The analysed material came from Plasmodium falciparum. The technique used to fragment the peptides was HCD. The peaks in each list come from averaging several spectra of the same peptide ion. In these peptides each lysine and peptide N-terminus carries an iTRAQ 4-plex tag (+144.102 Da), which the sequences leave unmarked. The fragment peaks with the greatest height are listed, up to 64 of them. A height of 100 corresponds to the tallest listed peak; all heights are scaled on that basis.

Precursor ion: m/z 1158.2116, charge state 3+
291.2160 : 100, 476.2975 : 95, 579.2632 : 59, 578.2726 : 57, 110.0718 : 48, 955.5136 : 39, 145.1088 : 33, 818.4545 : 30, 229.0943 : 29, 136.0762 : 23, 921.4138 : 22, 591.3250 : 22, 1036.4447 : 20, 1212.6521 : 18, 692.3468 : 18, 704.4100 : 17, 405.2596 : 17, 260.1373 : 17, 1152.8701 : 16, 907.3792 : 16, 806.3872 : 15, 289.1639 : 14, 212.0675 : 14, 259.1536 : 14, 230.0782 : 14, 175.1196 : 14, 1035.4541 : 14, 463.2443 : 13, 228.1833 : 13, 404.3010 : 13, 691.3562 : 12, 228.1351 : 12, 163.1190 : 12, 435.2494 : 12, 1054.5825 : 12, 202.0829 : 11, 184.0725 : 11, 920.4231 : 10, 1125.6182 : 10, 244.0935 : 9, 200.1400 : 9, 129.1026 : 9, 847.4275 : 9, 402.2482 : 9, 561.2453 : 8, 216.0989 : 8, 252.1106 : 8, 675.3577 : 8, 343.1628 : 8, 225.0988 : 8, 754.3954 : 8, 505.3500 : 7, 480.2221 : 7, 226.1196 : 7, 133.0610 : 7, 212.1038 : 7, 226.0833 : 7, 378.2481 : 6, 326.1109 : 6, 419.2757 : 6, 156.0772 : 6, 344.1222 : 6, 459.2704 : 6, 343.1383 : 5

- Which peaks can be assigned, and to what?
  291.2160 y1 +K; 419.2757 y2 +Q; 476.2975 y3 +G; 591.3250 y4 +D; 704.4100 y5 +L; 818.4545 y6 +N; 955.5136 y7 +H; 1054.5825 y8 +V; 1125.6182 y9 +A; 1212.6521 y10 +S; 675.3577 y11++ +H; 754.3954 y13++ +GT; 847.4275 y15++ +GE; 259.1536 b1 +N; 463.2443 b3 +GF; 578.2726 b4 +D; 691.3562 b5 +L; 920.4231 b7 +ND; 1035.4541 b8 +D; 402.2482 y2-NH3; 459.2704 y3-NH3; 561.2453 b4-NH3; 435.2494 a3; 184.0725 internal NS-H2O; 200.1400 internal LN-CO; 202.0829 internal NS; 216.0989 internal TN; 225.0988 internal HS; 226.0833 internal GEG-H2O; 228.1351 internal LN; 229.0943 internal NN; 230.0782 internal ND; 244.0935 internal GEG; 252.1106 internal HN; 343.1628 internal DLN; 480.2221 internal HNLD; 110.0718 Imm-H; 145.1088 intact tag

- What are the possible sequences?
  1) NGFDLNDDTTNSNNLGEGTHSAVHNLDGQK (99%)

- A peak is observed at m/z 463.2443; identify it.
  The ion b3 gives the peak at m/z 463.2443; it corresponds to the first 3 residues (NGF), charge 1+.